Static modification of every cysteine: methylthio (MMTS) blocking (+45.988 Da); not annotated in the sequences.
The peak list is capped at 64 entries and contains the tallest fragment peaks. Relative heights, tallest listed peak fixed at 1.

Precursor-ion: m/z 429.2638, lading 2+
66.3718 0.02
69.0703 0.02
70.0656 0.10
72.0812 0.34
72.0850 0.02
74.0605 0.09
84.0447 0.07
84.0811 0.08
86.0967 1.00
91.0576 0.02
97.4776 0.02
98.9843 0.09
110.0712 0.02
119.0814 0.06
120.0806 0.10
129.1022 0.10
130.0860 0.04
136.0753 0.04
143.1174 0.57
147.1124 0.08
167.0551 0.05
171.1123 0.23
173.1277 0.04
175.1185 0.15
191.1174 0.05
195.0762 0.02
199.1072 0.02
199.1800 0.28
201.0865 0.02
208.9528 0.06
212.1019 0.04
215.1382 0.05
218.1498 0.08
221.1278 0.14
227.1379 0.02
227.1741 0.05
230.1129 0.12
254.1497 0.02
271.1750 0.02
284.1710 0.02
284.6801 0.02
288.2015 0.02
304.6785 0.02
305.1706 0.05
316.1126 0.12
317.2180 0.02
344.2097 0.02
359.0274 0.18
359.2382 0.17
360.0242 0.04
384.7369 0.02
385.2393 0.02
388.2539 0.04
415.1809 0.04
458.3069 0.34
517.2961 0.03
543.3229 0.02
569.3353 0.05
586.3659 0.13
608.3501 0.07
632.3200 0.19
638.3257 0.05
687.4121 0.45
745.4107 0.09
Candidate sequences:
- AVTQVAIR - 99%
Calculated mass: 856.5131 Da
Bond coverage: 6 of 7
Protein: ATP-dependent RNA helicase DBP9 (DBP9, Q06218)
Species: Saccharomyces cerevisiae
Peak annotations: imm. V at 72.0812; imm. T at 74.0605; imm. Q-NH3 at 84.0447; imm. L/I at 86.0967; a2+ at 143.1174; b2+ at 171.1123; y1+ at 175.1185; internal-TQ-H2O at 212.1019; internal-TQ at 230.1129; b3-H2O+ at 254.1497; y2-NH3+ at 271.1750; y2+ at 288.2015; y6++ at 344.2097; y3+ at 359.2382; y7-H2O++ at 384.7369; y4+ at 458.3069; y5-NH3+ at 569.3353; y5+ at 586.3659; y6+ at 687.4121
Likely co-fragmented peptide: ILDEAVAK [z=2] - y1+ at 147.1124; y2+ at 218.1498; b2+ at 227.1741; y3+ at 317.2180; y4+ at 388.2539; y5+ at 517.2961; y6+ at 632.3200; y7+ at 745.4107

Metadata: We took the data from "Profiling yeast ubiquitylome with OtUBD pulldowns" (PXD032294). Species sampled: Saccharomyces cerevisiae. Sample details: material: whole cell lysate, affinity pulldown eluate; medium: YPD; time: mid-exponential phase. Proteins were cut into peptides with trypsin. Instrument of acquisition: Q Exactive.